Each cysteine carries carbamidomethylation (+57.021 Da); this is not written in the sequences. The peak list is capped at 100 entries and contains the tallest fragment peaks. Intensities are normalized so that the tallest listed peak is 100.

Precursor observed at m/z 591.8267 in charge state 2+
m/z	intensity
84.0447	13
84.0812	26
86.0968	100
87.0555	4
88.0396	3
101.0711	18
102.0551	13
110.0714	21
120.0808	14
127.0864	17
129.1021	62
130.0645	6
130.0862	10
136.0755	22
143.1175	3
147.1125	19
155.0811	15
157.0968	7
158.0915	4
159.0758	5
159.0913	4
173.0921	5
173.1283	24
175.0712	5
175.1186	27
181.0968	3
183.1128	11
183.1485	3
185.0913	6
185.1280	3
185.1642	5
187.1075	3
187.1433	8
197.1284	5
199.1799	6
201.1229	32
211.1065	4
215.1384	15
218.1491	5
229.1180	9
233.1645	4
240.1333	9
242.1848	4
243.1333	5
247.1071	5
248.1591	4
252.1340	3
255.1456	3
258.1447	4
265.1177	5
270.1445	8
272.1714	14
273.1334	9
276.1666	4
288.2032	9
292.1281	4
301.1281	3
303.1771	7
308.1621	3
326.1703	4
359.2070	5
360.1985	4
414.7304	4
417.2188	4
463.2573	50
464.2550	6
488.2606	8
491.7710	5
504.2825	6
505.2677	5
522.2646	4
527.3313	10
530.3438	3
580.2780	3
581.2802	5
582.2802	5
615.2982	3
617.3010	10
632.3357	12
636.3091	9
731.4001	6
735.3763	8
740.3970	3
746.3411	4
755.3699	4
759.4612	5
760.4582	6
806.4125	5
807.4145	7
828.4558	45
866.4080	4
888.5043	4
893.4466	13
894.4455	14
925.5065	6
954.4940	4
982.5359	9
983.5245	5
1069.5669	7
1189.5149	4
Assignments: y_1 +R 175.1186 | y_2 +T 276.1666 | y_4 +EV 504.2825 | y_5 +Q 632.3357 | y_6 +V 731.4001 | y_7 +P 828.4558 | y_7 2+ 414.7304 | y_8 +P 925.5065 | y_8 2+ 463.2573 | y_9 +G 982.5359 | y_9 2+ 491.7710 | y_10 +S 1069.5669 | b_2 +LS 201.1229 | b_3 +G 258.1447 | y_1-NH3 158.0915 | y_5-NH3 2+ 308.1621 | b_2-H2O 183.1128 | b_3-H2O 240.1333 | a_2 173.1283 | GPP internal 252.1340 | imm. E-H2O 84.0447 | imm. L/I 86.0968 | imm. Q 101.0711 | imm. E 102.0551
Plausible peptides:
1) LSGPPVQEVTR (very high)
Modified residues: none; Formula: C51H87N15O17; Monoisotopic mass: 1181.6404 Da; Source protein: Thioredoxin domain-containing protein (100118439, A0A7M7HAD9); Position in protein: 124-134; Species: Nasonia vitripennis; Order taken from the database: E8-V9

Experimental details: Source species: Nasonia vitripennis. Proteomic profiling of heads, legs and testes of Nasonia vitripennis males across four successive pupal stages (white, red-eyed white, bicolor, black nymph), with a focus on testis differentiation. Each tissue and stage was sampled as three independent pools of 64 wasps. The peptides come from proteins digested with trypsin. Run on Q Exactive HF.